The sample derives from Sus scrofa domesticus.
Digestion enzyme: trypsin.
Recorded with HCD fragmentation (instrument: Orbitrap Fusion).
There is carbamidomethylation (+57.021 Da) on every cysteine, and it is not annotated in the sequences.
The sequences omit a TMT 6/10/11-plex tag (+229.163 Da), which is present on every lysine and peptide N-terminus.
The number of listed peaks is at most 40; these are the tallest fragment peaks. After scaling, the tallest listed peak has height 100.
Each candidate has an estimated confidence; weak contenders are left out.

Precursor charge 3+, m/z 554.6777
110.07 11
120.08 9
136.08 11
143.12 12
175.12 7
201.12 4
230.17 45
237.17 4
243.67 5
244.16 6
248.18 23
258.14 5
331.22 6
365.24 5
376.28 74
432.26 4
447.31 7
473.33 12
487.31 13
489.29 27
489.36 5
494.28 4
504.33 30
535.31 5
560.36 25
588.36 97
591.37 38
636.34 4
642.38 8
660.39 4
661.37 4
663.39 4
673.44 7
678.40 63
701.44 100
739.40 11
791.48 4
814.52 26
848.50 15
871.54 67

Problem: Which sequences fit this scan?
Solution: TTGVLLGISSQK
Confidence in the match: 0.99

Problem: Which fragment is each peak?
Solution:
internal-IS 201.12
tag ion 230.17
y2-NH3++ 244.16
internal-TGV 258.14
b1 331.22
y1 376.28
b2 432.26
y2-NH3 487.31
b3 489.29
y2 504.33
a4 560.36
b4 588.36
y3 591.37
y4-H2O 660.39
y4-NH3 661.37
a5 673.44
y4 678.40
b5 701.44
y5 791.48
b6 814.52
y6 848.50
b7 871.54

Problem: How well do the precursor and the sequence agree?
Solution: Against the calculated m/z of 554.6782, the error is -1.0 ppm.

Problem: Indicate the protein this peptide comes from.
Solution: Laminin subunit alpha-2 (A0A8D1AS40), residues 3083 to 3094 (shared; other genes: 24).